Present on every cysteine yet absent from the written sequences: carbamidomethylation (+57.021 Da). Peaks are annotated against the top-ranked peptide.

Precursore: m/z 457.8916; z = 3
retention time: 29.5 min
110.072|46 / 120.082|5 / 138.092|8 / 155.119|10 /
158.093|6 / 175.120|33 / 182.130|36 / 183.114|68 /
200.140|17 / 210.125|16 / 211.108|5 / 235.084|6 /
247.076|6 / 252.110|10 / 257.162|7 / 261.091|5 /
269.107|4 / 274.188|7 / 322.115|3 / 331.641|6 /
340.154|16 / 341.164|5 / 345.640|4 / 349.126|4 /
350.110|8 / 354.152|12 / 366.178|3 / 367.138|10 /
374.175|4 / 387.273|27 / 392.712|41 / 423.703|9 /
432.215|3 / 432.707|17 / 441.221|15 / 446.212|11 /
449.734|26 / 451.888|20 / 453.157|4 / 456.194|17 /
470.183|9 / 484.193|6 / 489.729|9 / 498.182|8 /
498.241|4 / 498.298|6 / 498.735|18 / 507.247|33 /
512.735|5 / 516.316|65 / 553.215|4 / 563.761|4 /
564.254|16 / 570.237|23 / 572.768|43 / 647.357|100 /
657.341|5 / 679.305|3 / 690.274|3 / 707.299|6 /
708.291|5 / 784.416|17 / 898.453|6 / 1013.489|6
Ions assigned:
y1: 175.120
y2: 274.188
y3: 387.273
y4: 516.316
y5: 647.357
y6: 784.416
y6^2: 392.712
y7: 898.453
y7^2: 449.734
y8: 1013.489
y8^2: 507.247
y9^2: 572.768
y1-NH3: 158.093
y2-NH3: 257.162
y7-NH3^2: 441.221
y8-H2O^2: 498.241
y8-NH3^2: 498.735
y9-H2O^2: 563.761
y9-NH3^2: 564.254
b2-H2O: 210.125
b2-NH3: 211.108
b3-H2O: 341.164
b4-H2O: 456.194
b5-H2O: 570.237
b6-H2O: 707.299
b6-H2O^2: 354.152
b8-H2O^2: 484.193
a2: 200.140
prec-H2O^3: 451.888
internal MD: 247.076
internal NH: 252.110
internal ME: 261.091
internal HM: 269.107
internal DNH: 367.138
internal MEL: 374.175
internal MDNH: 498.182
H immonium: 110.072
Candidate sequences:
1. QVMDNHMELVR, 99%
Chemical formula: C56H94N18O18S2
Monoisotopic mass: 1370.6435 Da
Error: +6.9 ppm
Intensity explained: 72%
Bonds covered: 9 of 10
From protein: Glutathione S-transferase Mu 5 (GSTM5, P46439)

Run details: Taxonomy: Homo sapiens. Fragmentation technique: HCD.